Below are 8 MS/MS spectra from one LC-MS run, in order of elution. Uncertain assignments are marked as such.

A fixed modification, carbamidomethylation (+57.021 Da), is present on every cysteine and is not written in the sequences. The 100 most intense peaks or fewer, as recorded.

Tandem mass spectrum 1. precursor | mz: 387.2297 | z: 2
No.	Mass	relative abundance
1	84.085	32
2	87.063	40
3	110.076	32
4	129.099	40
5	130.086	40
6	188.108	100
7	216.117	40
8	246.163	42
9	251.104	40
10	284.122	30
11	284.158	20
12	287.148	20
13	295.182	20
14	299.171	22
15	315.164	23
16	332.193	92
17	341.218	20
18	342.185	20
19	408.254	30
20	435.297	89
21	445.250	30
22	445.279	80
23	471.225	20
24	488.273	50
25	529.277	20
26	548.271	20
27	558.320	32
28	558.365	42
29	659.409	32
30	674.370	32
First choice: NTLLNAK 0.90
Annotation:
* 332.193 = y3
* 445.279 = y4
* 558.365 = y5
* 659.409 = y6
* 130.086 = y1-NH3
* 315.164 = y3-NH3
* 299.171 = internal-LNA
* 341.218 = internal-LLN

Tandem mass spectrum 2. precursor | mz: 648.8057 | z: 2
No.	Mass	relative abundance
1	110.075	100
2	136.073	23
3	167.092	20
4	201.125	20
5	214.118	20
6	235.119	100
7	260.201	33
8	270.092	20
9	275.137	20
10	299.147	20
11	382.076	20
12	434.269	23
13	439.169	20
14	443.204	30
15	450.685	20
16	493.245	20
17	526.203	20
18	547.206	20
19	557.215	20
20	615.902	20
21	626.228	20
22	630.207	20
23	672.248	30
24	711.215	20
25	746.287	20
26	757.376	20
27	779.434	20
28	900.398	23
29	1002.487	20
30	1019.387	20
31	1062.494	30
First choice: unassigned

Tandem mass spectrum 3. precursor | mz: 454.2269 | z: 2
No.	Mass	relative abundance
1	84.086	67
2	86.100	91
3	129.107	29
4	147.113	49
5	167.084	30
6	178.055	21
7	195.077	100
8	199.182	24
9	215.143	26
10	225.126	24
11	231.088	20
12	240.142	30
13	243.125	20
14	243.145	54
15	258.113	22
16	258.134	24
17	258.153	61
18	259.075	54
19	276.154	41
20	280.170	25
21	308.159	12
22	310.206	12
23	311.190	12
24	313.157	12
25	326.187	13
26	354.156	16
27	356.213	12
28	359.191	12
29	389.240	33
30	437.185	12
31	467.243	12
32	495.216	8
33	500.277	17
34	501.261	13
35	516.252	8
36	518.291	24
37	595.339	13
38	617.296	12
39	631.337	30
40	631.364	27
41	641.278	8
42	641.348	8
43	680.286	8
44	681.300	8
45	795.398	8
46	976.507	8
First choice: EM[Oxidation]LELEK 0.90
Annotation:
* 147.113 = y1
* 276.154 = y2
* 389.240 = y3
* 631.364 = y5
* 500.277 = y4-H2O
* 501.261 = y4-NH3
* 259.075 = b2-H2O

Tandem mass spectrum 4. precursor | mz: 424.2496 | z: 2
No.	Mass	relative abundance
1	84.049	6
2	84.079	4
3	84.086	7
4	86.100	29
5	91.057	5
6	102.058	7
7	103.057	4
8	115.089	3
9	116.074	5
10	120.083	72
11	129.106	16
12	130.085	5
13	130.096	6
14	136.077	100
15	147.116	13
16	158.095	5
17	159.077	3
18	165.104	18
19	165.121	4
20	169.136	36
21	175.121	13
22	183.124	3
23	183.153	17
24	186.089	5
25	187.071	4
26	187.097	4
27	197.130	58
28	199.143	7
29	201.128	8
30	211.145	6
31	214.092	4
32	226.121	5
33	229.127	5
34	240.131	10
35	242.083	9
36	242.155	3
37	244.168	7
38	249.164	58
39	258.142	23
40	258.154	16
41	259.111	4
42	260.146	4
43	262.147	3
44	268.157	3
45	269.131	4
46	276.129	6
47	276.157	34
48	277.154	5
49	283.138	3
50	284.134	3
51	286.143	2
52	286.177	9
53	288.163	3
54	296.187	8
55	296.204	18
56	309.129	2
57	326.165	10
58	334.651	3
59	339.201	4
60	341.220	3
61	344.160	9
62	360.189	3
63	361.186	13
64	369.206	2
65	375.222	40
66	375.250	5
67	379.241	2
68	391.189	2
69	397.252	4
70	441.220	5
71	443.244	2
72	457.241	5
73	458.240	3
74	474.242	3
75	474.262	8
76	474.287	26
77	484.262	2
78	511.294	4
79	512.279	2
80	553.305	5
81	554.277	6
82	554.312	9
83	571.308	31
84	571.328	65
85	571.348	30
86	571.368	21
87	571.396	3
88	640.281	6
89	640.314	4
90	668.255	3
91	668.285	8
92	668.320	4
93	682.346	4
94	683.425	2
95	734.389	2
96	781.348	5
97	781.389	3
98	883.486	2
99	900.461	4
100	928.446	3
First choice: LYPVVEK 0.35
Annotation:
* 276.157 = y2
* 375.222 = y3
* 474.287 = y4
* 571.348 = y5
* 286.177 = y5++
* 277.154 = b2
* 130.085 = y1-NH3
* 258.142 = y2-H2O
* 554.312 = y5-NH3
* 249.164 = a2
* 360.189 = internal-YPV
* 84.079 = imm. K-NH3
* 136.077 = imm. Y

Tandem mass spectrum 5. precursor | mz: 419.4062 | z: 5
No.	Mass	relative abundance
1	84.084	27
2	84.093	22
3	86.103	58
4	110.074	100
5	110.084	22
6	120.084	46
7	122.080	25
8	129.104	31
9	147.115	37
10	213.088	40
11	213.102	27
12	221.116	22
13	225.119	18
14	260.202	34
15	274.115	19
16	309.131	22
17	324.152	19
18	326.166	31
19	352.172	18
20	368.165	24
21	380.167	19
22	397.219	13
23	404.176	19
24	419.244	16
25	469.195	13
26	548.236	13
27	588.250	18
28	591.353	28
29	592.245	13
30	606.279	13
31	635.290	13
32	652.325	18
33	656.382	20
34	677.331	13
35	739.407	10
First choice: no reliable match

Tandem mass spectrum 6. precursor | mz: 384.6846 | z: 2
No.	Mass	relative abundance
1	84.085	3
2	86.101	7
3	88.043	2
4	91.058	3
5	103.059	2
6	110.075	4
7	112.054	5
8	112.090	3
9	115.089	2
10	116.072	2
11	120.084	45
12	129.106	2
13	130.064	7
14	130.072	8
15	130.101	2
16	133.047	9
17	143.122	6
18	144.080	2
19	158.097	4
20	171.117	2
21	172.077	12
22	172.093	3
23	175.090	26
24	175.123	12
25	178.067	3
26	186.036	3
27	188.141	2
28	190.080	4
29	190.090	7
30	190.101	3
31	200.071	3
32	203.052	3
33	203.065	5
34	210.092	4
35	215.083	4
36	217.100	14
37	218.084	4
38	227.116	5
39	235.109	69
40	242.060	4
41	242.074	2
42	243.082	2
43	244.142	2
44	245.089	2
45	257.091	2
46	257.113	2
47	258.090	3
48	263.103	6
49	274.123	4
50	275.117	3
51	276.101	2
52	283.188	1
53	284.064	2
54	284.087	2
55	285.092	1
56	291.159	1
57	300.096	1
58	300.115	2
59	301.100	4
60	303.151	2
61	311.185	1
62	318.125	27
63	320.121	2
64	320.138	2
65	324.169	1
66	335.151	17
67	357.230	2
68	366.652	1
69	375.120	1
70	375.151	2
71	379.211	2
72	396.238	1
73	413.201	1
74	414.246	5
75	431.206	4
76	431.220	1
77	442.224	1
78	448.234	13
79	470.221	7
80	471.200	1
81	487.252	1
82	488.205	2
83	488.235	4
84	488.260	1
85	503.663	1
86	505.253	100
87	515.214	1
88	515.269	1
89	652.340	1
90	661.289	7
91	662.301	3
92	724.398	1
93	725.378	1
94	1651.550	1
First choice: unknown

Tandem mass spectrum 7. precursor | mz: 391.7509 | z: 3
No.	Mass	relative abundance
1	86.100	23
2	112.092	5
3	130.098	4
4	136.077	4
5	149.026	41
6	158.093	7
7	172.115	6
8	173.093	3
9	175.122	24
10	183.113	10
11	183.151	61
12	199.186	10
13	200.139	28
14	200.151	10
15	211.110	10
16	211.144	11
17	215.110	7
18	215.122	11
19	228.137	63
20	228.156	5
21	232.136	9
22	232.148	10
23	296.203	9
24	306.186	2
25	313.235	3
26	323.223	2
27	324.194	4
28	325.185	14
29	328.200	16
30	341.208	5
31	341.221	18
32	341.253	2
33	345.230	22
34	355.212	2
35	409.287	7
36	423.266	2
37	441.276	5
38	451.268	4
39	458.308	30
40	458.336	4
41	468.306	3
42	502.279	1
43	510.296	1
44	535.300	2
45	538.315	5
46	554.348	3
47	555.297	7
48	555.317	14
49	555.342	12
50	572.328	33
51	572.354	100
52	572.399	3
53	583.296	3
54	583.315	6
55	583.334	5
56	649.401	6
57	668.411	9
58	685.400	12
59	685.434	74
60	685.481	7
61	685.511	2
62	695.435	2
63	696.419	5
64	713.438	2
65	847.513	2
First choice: none found

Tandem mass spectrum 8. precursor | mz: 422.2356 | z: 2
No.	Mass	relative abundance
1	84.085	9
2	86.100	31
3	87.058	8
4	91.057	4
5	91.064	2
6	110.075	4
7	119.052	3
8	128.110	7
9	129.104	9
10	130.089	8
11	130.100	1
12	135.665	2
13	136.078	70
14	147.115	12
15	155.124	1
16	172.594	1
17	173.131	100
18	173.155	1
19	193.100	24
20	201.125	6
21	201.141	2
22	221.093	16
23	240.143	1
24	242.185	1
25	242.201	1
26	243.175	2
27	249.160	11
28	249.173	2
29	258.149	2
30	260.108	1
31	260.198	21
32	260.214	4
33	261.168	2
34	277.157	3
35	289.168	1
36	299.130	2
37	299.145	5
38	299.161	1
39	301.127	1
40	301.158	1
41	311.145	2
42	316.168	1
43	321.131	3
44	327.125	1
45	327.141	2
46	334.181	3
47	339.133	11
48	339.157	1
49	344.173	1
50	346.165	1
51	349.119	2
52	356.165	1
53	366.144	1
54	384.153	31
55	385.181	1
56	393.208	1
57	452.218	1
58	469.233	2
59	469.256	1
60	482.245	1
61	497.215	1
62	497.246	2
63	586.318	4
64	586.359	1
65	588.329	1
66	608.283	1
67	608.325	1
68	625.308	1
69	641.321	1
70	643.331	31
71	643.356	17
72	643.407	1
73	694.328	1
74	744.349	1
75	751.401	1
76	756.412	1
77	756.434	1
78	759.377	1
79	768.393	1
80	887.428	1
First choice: unidentified

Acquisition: Sample details: organism: Helicobacter pylori. The proteins were cleaved with trypsin.